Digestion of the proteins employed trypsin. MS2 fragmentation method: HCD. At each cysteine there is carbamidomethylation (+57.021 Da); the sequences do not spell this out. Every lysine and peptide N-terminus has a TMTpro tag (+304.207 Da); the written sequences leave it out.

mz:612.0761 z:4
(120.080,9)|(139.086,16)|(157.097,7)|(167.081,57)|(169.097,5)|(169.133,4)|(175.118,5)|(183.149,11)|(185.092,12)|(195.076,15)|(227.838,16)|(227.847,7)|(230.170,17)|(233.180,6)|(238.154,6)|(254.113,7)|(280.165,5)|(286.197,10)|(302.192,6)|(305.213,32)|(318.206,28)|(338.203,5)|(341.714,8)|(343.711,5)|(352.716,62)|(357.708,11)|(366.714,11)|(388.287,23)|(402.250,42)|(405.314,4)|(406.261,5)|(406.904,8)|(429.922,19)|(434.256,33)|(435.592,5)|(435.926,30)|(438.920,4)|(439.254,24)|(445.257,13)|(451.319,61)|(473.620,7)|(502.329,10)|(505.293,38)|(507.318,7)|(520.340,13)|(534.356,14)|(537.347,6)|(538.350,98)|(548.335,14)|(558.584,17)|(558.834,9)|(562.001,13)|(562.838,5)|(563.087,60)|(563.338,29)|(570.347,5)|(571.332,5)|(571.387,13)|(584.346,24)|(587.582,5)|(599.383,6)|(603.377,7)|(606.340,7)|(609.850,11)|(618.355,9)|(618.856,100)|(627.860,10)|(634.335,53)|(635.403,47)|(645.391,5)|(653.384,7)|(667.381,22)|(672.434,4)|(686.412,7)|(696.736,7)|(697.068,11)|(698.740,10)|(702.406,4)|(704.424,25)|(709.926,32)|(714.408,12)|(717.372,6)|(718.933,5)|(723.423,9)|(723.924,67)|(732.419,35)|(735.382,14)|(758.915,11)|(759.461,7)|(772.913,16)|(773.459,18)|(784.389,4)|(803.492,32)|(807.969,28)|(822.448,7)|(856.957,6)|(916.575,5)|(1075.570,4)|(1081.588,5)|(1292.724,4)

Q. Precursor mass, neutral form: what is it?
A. 2444.275 Da. Working: subtract the proton mass 1.00728 from the m/z, then multiply by 4.

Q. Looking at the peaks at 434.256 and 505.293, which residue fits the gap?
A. The observed gap, 71.037, agrees with the residue mass of alanine (A), 71.037.

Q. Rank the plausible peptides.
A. EAETKS[+79.9663]PLVS[+79.9663]PSK
Estimated probability: 99%
Also possible: none

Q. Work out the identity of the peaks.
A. 451.319 y1; 538.350 y2; 635.403 y3; 318.206 y3++; 434.256 b1; 505.293 b2; 634.335 b3; 735.382 b4; 584.346 b5++; 772.913 b8++; 822.448 b9++; 520.340 y2-H2O; 704.424 y4-H3PO4; 784.389 y4-H2O; 352.716 y4-H3PO4++; 803.492 y5-H3PO4; 402.250 y5-H3PO4++; 916.575 y6-H3PO4; 507.318 y7-H3PO4++; 717.372 b4-H2O; 618.856 b6-H3PO4++; 667.381 b7-H3PO4++; 723.924 b8-H3PO4++; 773.459 b9-H3PO4++; 856.957 b10-H3PO4++; 406.261 a1; 606.340 a3; 587.582 p-H3PO4++++; 157.097 internal-PS-CO; 167.081 internal-PS-H2O; 185.092 internal-PS; 534.356 internal-TK; 305.213 whole tag